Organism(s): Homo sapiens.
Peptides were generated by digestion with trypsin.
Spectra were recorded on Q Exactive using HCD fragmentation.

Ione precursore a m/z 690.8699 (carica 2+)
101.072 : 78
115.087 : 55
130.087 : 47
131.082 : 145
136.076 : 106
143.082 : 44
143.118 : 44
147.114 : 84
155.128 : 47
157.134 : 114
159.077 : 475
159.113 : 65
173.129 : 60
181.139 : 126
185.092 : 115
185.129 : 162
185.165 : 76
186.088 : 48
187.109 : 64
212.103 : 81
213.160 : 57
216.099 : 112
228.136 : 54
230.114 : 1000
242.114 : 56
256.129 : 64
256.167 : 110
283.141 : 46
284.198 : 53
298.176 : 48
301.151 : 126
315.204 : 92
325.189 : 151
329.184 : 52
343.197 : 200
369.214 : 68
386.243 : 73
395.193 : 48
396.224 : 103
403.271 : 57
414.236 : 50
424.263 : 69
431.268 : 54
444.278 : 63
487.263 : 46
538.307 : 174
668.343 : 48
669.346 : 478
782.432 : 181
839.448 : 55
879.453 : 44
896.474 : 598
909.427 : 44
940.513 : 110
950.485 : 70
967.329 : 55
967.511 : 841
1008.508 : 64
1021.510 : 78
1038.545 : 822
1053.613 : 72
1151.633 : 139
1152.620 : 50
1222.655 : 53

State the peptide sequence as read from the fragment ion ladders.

With m/z 690.8699 and charge 2+, the precursor has a neutral mass of 1379.725 Da.

The y-ion series, read from the C-terminus, with a start of 19.018 (water plus a proton):
y1 181.139: +162.121 = R(+6.02)
y? 424.263: +243.124 = a gap that could be D + K, or R + S
y? 538.307: +114.044 = N
y? 669.346: +131.039 = M
y? 782.432: +113.086 = L/I
y? 896.474: +114.042 = N
y? 967.511: +71.037 = A
y? 1038.545: +71.034 = A
y? 1151.633: +113.088 = L/I
Going from the last y ion to the whole peptide (MH+): 229.10 = a gap that could be Q + T

Here is the b series, read from the N-terminus and starting from a proton (1.007):
b2 159.077: +158.070 = a gap that could be A + S, or G + T
b3 230.114: +71.037 = A
b4 343.197: +113.083 = L/I
b5 414.236: +71.039 = A

That gives {158.070}ALAANLMN{243.124}R[Label:13C(6)]; these steps do not settle the rest. Each L may be isoleucine.

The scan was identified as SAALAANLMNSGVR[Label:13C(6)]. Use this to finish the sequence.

Gap 158.070 -> SA (158.069)
Gap 243.124 -> SGV (243.122)
Peptide mass: 1379.729 Da (calculated).

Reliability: firm
Fragment annotation: {"int AA-CO": 115.087, "a2": 131.082, "int AA": 143.082, "int AL-CO": 157.134, "b2": 159.077, "y1": 181.139, "int AL": 185.129, "int AN": 186.088, "b3-H2O": 212.103, "int NL": 228.136, "b3": 230.114, "int AAL": 256.167, "a4": 315.204, "b4-H2O": 325.189, "b4": 343.197, "a5": 386.243, "b5-H2O": 396.224, "b5": 414.236, "y4": 424.263, "y5": 538.307, "y6": 669.346, "y7": 782.432, "y8-NH3": 879.453, "y8": 896.474, "y9-NH3": 950.485, "y9": 967.511, "y10": 1038.545, "y11": 1151.633}